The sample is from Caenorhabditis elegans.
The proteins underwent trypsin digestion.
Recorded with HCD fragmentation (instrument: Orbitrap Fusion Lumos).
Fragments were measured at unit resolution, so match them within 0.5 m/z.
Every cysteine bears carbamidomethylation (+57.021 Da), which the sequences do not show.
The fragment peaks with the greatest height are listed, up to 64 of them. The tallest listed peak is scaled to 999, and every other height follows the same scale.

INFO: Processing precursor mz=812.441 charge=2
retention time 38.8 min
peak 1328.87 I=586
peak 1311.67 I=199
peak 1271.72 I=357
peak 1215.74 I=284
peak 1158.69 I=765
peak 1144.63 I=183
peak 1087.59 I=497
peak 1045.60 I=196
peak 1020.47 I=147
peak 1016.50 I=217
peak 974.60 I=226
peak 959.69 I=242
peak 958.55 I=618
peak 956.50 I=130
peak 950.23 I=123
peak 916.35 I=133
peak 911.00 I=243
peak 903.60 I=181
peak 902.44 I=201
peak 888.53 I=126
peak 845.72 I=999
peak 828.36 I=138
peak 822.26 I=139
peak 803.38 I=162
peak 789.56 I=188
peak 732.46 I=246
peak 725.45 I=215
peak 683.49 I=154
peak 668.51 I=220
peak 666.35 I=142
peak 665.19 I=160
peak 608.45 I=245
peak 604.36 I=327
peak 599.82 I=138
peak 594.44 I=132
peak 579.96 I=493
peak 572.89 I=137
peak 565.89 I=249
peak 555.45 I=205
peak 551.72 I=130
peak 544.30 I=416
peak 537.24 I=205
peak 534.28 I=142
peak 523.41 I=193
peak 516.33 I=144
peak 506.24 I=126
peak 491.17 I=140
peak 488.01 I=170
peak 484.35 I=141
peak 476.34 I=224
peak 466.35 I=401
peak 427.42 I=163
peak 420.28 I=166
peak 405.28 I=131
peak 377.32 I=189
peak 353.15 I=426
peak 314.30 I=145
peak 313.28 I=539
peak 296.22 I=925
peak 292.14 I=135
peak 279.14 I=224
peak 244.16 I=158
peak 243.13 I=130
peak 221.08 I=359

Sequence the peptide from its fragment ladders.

Neutral mass 1622.867 Da (precursor m/z 812.441, 2+).

y series, C-terminal end first, starting from the mass of water plus a proton (19.018):
y2 296.22: +277.20 = possibly N + Y
y3 353.15: +56.93 = G
y4 466.35: +113.20 = L/I
y5 537.24: +70.89 = A
y6 666.35: +129.11 = E
y ion 1311.67: +645.32 = a gap, left open
Last y ion to whole peptide (MH+): 312.20 = a mass that would fit R + R

b series from the N-terminal end, starting value H+ (1.007):
b ion 313.28: +312.27 = a mass that would fit R + R
b ion 476.34: +163.06 = Y
b ion 604.36: +128.02 = K/Q
b ion 732.46: +128.10 = K/Q
b ion 845.72: +113.26 = L/I
b ion 958.55: +112.83 = L/I
b ion 1087.59: +129.04 = E
b ion 1158.69: +71.10 = A
b ion 1271.72: +113.03 = L/I
b ion 1328.87: +57.15 = G
From the last b ion to the whole peptide (MH+ - H2O): 276.99 = possibly N + Y

These singly charged ions give only part of the sequence: [312.27]Y(K/Q)(K/Q)LLEALG[277.20]. Mass does not tell L from I, so L stands for either.

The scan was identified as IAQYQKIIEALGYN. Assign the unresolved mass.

312.27 Da is IAQ, whose residues add up to 312.180.
277.20 Da is YN, whose residues add up to 277.106.
Its calculated mass is 1622.867 Da, and the precursor gives 1622.867.

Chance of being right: 0.99
Peaks accounted for: 296.22 -> y2, 353.15 -> y3, 466.35 -> y4, 537.24 -> y5, 666.35 -> y6, 1311.67 -> y11, 313.28 -> b3, 476.34 -> b4, 604.36 -> b5, 732.46 -> b6, 845.72 -> b7, 958.55 -> b8, 1087.59 -> b9, 544.30 -> b9 2+, 1158.69 -> b10, 579.96 -> b10 2+, 1271.72 -> b11, 1328.87 -> b12, 279.14 -> y2-NH3, 803.38 -> prec-H2O 2+, 959.69 -> b8 iso1